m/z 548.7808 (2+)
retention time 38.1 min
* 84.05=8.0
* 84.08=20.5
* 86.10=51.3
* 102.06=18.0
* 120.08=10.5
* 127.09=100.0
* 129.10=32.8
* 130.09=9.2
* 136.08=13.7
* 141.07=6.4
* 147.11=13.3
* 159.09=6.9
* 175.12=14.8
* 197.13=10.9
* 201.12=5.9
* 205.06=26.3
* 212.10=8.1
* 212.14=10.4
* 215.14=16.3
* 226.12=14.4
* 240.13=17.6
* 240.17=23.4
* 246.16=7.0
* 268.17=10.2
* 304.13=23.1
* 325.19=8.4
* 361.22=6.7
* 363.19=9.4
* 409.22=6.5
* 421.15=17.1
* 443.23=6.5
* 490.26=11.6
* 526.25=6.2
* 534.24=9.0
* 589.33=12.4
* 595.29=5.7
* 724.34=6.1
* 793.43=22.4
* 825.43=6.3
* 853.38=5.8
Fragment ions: immonium K-17 84.08, immonium L/I 86.10, y1-18 129.10, y1-17 130.09, immonium Y 136.08, b2-64 141.07, y1 147.11, b2 205.06, b3-64 240.13, b3 304.13, internal PYC(cam) 421.15, internal PYC(cam)I 534.24, y6 793.43
Interpretation: M(ox)GVPYC(cam)IIK (90%)
Modified residues: oxidation on M1 and carbamidomethylation on C6
Chemical formula: C49H81N11O13S2
Theoretical neutral mass: 1095.5457 Da
Error: +1.3 ppm
Explained intensity: 42%
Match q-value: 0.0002
Measured neutral mass: 1095.547 Da
Order not fixed by the main ion series: M1-G2, P4-I8

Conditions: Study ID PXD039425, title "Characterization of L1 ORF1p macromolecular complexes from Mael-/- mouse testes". The analysed material came from Mus musculus. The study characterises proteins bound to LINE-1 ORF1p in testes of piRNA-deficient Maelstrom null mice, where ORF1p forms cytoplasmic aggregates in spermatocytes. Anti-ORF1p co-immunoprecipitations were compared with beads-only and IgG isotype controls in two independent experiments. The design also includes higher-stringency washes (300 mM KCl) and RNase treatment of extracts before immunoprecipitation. Anti-ORF1p antibody on Dynabeads M-270 Epoxy, testis extracts; beads dissolved in SDS/DTT, in-solution trypsin digestion, desalting; nanoLC (UltiMate 3000, PicoFrit C18, 3-36% acetonitrile) on Q Exactive; Proteome Discoverer SEQUEST, PSM counts. Sample details: strain: C57BL/6; material: testis extract; genotype: Mael knockout; time: 3 months of age; treatment: anti-ORF1p immunoprecipitation; rnase treatment: RNase A, T1 and I. Cleavage enzyme: trypsin. Mass spectrometer: Q Exactive. Fragmentation method: HCD.